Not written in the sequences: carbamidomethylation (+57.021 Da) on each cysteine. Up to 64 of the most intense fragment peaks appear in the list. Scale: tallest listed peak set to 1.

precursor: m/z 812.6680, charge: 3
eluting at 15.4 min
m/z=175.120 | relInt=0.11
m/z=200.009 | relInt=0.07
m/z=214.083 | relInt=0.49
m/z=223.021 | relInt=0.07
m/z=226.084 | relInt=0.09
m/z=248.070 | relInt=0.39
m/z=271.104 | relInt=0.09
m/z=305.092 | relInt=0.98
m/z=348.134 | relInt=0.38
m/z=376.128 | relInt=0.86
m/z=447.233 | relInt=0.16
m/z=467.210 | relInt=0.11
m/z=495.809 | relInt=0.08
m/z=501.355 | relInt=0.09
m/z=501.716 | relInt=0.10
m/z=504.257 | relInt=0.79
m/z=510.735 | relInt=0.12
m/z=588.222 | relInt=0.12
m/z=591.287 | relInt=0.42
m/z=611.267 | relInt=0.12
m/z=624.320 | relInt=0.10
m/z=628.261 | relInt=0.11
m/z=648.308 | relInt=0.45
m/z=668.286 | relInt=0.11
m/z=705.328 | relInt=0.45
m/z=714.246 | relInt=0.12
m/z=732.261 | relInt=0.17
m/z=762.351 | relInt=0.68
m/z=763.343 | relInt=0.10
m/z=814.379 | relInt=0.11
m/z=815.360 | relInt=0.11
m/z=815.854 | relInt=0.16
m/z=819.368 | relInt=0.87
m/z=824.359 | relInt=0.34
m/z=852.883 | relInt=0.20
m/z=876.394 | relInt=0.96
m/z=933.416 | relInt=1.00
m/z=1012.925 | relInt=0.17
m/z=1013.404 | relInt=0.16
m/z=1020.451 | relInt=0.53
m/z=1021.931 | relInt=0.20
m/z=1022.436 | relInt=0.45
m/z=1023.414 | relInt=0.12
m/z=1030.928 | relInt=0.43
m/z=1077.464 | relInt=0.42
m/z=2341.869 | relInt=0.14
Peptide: SCGAPDGSGPGTGGGGSGSGGGGGGSGGGSAR
Assignment confidence: 0.99
Elemental formula: C89H142N36O43S
Theoretical neutral mass: 2434.9752 Da
Precursor mass error: +2.9 ppm
Matched intensity: 85%
Bonds covered: 19 of 31
Protein's organism: Homo sapiens
Measured neutral mass: 2434.982 Da
Residues the ladder does not order: S1-C2, P5-S8, P10-G13, G16-S17, G28-A31
Peak identities:
175.120  y1
248.070  b2
305.092  b3
348.134  a4
376.128  b4
447.233  y5
467.210  y13++
501.716  y14-H2O++
504.257  y6
510.735  y14++
591.287  y7
611.267  y17++
648.308  y8
668.286  y19++
705.328  y9
714.246  b8-H2O
732.261  b8
762.351  y10
815.360  y23-H2O++
815.854  y23-NH3++
819.368  y11
824.359  y23++
852.883  y24++
876.394  y12
933.416  y13
1020.451  y14
1021.931  y28-H2O++
1022.436  y28-NH3++
1030.928  y28++
1077.464  y15

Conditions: The sample is from Homo sapiens. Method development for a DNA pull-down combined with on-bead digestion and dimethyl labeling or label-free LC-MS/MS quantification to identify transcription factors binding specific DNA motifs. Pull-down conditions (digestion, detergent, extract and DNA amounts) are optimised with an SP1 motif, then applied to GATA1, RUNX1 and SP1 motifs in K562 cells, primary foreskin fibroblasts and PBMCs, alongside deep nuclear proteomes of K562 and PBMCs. Conditions of this sample: treatment: SP1 motif DNA; method: label-free; reduction/alkylation: DTT and iodoacetamide. The proteins were cleaved with trypsin. Fragmentation type: HCD.